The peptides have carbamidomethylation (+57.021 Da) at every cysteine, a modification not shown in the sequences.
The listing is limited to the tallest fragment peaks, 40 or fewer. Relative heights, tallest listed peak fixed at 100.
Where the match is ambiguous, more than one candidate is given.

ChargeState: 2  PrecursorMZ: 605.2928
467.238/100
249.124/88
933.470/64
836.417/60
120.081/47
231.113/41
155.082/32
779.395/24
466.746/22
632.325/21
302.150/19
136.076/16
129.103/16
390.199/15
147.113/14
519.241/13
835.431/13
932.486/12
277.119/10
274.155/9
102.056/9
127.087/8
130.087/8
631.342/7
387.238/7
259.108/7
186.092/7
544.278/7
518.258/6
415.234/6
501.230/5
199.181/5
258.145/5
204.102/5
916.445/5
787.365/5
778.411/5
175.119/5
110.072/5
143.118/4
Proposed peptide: EFPGFLENQ[+0.9840]K 65%; else EFPGFLEN[+0.9840]QK 35%
Positional isomers that this scan does not fully resolve.
Species: Homo sapiens; Measured neutral mass: 1208.571 Da
Fragment annotation under the best match: 147.113 y1; 390.199 y3; 519.241 y4; 632.325 y5; 779.395 y6; 836.417 y7; 933.470 y8; 467.238 y8++; 277.119 b2; 129.103 y1-H2O; 130.087 y1-NH3; 258.145 y2-H2O; 501.230 y4-H2O; 916.445 y8-NH3; 259.108 b2-H2O; 102.056 a1; 249.124 a2; 127.087 internal-PG-CO; 155.082 internal-PG; 302.150 internal-FPG; 415.234 internal-PGFL; 544.278 internal-PGFLE; 120.081 imm(F)

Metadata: The sample originates from Homo sapiens. Sample conditions: material: saliva; clinical group: healthy; fraction: 7. Enzyme used for proteolysis: trypsin. Peptide fragmentation: HCD.